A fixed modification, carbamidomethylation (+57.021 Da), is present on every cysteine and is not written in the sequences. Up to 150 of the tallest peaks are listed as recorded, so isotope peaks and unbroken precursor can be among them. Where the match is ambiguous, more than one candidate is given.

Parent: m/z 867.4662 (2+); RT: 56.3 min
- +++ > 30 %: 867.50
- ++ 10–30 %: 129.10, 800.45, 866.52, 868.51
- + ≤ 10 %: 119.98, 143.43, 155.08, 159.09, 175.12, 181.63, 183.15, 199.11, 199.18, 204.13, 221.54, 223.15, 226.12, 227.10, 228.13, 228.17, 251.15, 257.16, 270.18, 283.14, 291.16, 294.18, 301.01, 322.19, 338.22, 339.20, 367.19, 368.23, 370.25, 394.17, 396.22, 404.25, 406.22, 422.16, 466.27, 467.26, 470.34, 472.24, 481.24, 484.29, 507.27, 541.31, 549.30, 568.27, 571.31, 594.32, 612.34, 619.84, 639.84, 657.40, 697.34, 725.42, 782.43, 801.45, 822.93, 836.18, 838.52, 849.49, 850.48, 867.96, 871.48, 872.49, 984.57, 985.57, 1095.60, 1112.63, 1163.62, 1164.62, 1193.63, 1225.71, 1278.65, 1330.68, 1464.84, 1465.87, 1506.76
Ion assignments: y1-18 (129.10), y2 (204.13), b2 (228.17), y3 (291.16), int(LAH) (322.19), y4 (404.25), int(KLDN(deam)) (472.24), y5 (541.31), b5 (571.31), y6-18 (594.32), y6 (612.34), y12^2 (639.84), y13^2 (697.34), y7 (725.42), y8 (838.52), y11 (1163.62), b11 (1193.63), y12 (1278.65), b12 (1330.68), y14 (1506.76)
Proposed peptide: VKLDN(deam)GHMILAHISGK
How sure: 99%
Chemical formula: C76H128N22O22S
Mass error: -6.7 ppm
Matched intensity: 20%
Cleavages seen: 11 of 15
Source protein: Translation initiation factor IF-1 (infA, A0A0K2GAM5)
Position in protein: 24-39
Residues whose order the peaks leave open: V1-K2, G6-M8, G15-K16

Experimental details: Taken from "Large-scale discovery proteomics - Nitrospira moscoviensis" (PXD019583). Taxon: Nitrospira moscoviensis. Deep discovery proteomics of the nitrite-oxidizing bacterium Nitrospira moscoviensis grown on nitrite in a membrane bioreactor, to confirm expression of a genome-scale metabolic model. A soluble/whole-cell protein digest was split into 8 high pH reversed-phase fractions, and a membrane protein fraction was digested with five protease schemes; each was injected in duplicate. Peptides were produced with trypsin as the protease. The instrument used was Q Exactive.